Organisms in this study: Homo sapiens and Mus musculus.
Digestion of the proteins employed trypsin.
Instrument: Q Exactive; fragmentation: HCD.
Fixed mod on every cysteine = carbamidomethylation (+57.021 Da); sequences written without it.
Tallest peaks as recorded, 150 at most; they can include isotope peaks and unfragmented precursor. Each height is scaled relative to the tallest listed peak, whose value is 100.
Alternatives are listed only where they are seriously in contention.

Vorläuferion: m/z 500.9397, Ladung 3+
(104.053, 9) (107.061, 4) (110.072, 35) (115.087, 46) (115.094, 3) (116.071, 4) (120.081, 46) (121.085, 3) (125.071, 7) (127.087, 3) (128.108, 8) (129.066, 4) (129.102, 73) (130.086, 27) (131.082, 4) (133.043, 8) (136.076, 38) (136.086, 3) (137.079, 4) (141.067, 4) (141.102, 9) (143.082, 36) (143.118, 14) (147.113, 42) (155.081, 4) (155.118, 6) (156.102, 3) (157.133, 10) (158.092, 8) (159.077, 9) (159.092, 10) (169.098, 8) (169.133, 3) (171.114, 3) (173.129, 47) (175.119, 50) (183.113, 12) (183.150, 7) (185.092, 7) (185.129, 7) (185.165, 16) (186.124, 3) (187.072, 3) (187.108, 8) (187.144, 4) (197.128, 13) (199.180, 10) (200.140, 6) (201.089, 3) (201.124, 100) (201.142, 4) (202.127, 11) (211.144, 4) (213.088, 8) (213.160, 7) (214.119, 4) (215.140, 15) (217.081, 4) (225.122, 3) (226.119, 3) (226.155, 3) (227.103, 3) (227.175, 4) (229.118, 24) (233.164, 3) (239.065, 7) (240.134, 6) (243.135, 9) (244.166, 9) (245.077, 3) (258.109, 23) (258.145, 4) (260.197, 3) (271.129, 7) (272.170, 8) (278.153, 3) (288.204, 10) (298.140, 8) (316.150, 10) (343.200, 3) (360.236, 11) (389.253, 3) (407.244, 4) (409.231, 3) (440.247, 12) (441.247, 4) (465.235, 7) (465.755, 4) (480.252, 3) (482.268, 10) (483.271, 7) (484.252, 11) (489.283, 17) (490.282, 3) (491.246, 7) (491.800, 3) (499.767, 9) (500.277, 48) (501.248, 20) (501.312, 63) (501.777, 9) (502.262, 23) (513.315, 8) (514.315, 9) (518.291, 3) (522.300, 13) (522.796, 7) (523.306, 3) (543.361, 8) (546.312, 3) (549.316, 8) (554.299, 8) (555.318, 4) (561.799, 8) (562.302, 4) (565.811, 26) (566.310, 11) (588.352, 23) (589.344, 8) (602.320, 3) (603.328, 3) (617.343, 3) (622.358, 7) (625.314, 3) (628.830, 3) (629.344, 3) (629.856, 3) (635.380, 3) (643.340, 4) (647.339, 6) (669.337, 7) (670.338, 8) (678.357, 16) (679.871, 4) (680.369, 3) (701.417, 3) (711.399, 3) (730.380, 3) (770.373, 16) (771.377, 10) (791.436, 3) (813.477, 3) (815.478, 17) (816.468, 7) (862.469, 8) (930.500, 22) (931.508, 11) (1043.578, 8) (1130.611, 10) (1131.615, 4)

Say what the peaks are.
175.119 [y1]; 360.236 [y3]; 489.283 [y4]; 588.352 [y5]; 701.417 [y6]; 815.478 [y7]; 930.500 [y8]; 465.755 [y8^2]; 1043.578 [y9]; 522.300 [y9^2]; 1130.611 [y10]; 565.811 [y10^2]; 622.358 [y11^2]; 679.871 [y12^2]; 143.082 [b2]; 258.109 [b3]; 158.092 [y1-17]; 125.071 [b2-18]; 115.087 [a2]; 298.140 [internal-DIS-18]; 316.150 [internal-DIS]; 490.282 [y4 M+1]; 566.310 [y10^2 M+1]; 680.369 [y12^2 M+1]; 931.508 [y8 M+1]; 1131.615 [y10 M+1]

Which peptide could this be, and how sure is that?
1. AADISLDNLVEGKR [very strong, 99%]